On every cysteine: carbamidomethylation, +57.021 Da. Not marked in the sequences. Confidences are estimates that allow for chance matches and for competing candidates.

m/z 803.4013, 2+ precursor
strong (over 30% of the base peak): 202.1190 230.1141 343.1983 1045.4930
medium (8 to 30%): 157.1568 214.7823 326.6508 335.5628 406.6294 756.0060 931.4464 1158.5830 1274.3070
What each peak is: no ion series assigned
ID: no reliable match
Precursor neutral mass: 1604.788 Da

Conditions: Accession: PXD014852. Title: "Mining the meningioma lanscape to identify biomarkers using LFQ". Biological source: Homo sapiens. Conditions of this sample: material: brain tumor tissue; clinical group: meningioma. Digestion protease: trypsin. Instrument and fragmentation method: Q Exactive, HCD.